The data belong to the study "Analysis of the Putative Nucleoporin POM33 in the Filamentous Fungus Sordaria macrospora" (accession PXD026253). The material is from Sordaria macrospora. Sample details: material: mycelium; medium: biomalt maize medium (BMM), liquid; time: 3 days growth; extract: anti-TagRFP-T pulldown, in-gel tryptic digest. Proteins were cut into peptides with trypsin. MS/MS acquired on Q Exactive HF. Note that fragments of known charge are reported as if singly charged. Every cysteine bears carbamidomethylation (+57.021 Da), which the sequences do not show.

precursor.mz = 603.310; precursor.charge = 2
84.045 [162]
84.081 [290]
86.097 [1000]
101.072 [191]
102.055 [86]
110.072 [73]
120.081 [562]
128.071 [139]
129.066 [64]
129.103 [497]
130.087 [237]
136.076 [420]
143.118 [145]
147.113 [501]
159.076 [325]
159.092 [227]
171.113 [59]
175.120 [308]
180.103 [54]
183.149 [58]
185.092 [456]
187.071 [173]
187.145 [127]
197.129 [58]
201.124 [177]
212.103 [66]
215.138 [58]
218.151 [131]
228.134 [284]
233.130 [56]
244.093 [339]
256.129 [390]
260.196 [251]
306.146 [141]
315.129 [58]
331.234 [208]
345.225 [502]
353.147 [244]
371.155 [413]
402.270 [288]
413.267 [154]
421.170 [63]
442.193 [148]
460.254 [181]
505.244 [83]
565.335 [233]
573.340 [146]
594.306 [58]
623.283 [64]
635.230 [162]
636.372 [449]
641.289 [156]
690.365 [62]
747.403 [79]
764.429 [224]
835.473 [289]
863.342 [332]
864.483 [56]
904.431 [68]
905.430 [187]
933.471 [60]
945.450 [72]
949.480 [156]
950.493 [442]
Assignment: (fo)-VGADAQAYAAIK
Probability: 0.90
Competing matches: none close
PTMs: formylation on the N-terminus; Chemical formula: C53H84N14O18; Calculated monoisotopic mass: 1204.6088 Da; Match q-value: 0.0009; Source protein: Band 7 domain-containing protein (SMACR_07504, A0A8S8ZGI3); Location: 415-426; Organism: Sordaria macrospora; Precursor neutral mass: 1204.605 Da; Residues the ladder does not order: none
Ion assignments: {"86.097": "immonium L/I", "147.113": "y1", "129.103": "y1-H2O", "185.092": "b2", "636.372": "y6", "950.493": "y9", "136.076": "immonium Y", "371.155": "b4", "256.129": "b3", "244.093": "internal GAD", "159.076": "internal AD-CO", "84.081": "immonium K-NH3", "835.473": "y8", "402.270": "y4", "228.134": "a3", "260.196": "y2", "353.147": "b4-H2O", "130.087": "y1-NH3", "565.335": "y5", "764.429": "y7", "331.234": "y3", "101.072": "immonium Q", "187.071": "internal AD", "84.045": "immonium Q-NH3", "641.289": "b7", "442.193": "b5", "306.146": "internal AYA", "128.071": "b1", "747.403": "y7-NH3", "129.066": "internal GA", "623.283": "b7-H2O", "933.471": "y9-NH3", "315.129": "internal DAQ", "594.306": "prec-H2O(2+)"}